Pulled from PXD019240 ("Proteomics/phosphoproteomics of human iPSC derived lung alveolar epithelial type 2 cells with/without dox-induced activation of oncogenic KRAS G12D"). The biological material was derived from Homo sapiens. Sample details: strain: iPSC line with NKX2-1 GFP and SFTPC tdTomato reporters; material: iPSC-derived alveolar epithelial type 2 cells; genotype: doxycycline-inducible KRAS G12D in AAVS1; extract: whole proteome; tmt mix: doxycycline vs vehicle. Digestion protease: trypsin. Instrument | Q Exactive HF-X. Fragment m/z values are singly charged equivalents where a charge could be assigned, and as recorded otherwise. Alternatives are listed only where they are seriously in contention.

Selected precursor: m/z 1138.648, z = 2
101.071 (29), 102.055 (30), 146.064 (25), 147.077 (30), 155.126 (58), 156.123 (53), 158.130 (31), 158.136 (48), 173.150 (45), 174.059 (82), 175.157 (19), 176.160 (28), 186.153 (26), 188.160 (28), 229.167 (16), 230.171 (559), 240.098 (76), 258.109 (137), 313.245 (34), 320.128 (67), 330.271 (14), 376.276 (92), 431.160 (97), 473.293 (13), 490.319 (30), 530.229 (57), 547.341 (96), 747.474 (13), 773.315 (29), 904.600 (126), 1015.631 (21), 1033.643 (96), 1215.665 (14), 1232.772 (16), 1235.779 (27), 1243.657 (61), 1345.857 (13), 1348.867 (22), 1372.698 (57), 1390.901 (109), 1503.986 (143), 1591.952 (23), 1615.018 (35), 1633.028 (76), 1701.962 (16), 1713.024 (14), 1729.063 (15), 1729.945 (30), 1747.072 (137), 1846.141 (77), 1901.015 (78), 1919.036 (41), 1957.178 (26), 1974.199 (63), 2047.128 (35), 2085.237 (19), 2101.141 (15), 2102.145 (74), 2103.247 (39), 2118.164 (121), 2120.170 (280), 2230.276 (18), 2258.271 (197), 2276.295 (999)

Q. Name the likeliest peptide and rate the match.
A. [Acetyl]-MEQVNELK[TMT6plex]EK[TMT6plex]GNK[TMT6plex] (confidence 99%)

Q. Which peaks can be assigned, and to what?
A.
ion	m/z
imm Q	101.07
imm E	102.06
a1	146.06
b1	174.06
intact tag	230.17
y1	376.28
b3	431.16
y2-17	473.29
y2	490.32
b4	530.23
y3	547.34
b6	773.32
y4	904.60
y5-18	1015.63
y5	1033.64
a8	1215.67
b8	1243.66
b9	1372.70
y6	1390.90
y7	1503.99
y8-18	1615.02
y8	1633.03
a10	1701.96
y9-18	1729.06
b10	1729.95
y9	1747.07
y10	1846.14
b12	1901.02
y11-17	1957.18
y11	1974.20
y12-18	2085.24
y12	2103.25
parent	2276.30

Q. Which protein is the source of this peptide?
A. Stress-induced-phosphoprotein 1 (STIP1, P31948), residues 1 to 13.

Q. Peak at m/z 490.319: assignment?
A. The m/z 490.319 peak is y2, meaning the last 2 residues (NK), charge 1+.

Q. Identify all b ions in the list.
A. b1, b3, b4, b6, b8, b9, b10 and b12.